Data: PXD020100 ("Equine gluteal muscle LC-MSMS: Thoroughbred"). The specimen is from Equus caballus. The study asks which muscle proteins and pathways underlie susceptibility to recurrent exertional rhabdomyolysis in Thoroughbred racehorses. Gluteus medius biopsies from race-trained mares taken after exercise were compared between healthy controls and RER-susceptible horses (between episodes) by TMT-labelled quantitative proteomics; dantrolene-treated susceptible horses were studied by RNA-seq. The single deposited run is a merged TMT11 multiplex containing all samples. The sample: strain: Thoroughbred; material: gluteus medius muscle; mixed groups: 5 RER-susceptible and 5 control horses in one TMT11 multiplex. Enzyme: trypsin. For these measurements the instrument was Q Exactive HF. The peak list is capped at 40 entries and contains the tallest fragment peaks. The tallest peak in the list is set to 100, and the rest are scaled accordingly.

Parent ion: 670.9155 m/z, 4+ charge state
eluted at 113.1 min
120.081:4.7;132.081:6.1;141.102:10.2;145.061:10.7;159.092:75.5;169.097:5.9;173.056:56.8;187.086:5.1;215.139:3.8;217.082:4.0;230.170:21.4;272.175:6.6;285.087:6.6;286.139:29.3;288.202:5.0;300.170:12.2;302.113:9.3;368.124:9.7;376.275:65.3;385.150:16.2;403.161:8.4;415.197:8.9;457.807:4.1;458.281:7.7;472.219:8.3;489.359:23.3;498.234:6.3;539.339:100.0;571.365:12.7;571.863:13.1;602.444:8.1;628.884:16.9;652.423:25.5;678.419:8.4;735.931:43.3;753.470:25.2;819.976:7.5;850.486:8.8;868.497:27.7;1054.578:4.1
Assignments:
* 376.275 = y1
* 489.359 = y2
* 602.444 = y3
* 457.807 = b4^2+
* 571.863 = b6^2+
* 628.884 = b7^2+
* 678.419 = b8^2+
* 735.931 = b9^2+
* 819.976 = b11^2+
* 230.170 = intact tag
Top hit: [+229.1629]-K[+229.1629]EVVLDNVDPAVLDLIIK[+229.1629] (firm, 99%)
Modifications: a TMT 6/10/11-plex tag on the N-terminus, a TMT 6/10/11-plex tag on K1 and a TMT 6/10/11-plex tag on K18
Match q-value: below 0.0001
Source protein: Kelch-like protein 41 (KLHL41, F6W4S0)
Residues: 96-113
Species: Equus caballus
Observed mass: 2679.633 Da
Order not shown by the fragments: K1-V4, L5-D6, P10-A11, V12-L15